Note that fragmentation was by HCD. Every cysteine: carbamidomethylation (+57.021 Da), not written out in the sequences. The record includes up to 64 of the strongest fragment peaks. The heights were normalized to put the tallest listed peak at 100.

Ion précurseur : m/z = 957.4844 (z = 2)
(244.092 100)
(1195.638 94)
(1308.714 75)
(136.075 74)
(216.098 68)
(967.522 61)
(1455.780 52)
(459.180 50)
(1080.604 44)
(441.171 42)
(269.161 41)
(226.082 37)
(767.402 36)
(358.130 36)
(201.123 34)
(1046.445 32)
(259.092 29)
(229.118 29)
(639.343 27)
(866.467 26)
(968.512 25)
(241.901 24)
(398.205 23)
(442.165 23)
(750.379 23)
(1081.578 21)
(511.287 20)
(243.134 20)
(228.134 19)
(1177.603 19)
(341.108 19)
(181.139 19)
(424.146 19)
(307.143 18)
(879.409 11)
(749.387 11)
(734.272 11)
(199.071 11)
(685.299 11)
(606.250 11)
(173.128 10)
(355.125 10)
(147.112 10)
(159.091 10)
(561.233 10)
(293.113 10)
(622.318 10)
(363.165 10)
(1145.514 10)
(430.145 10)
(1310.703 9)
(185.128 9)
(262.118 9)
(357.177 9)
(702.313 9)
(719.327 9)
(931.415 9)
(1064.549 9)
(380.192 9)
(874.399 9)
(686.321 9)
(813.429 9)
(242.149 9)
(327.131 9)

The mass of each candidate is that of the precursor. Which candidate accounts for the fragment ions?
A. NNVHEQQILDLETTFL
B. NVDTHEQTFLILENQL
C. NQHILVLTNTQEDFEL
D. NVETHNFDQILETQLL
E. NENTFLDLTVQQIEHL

E, which is NENTFLDLTVQQIEHL.

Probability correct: 99%
Fragment matches:
y2+ +HL 269.161
y3+ +E 398.205
y4+ +I 511.287
y5+ +Q 639.343
y6+ +Q 767.402
y7+ +V 866.467
y8+ +T 967.522
y9+ +L 1080.604
y10+ +D 1195.638
y11+ +L 1308.714
y12+ +F 1455.780
b2+ +NE 244.092
b3+ +N 358.130
b4+ +T 459.180
b5+ +F 606.250
b6+ +L 719.327
y3-H2O+ 380.192
y5-NH3+ 622.318
y6-H2O+ 749.387
y6-NH3+ 750.379
y10-H2O+ 1177.603
b2-H2O+ 226.082
b3-NH3+ 341.108
b4-H2O+ 441.171
b6-NH3+ 702.313
a2+ 216.098
internal TV-CO 173.128
internal TV 201.123
internal VQ 228.134
internal LD 229.118
internal QI 242.149
internal IE 243.134
internal NTF 363.165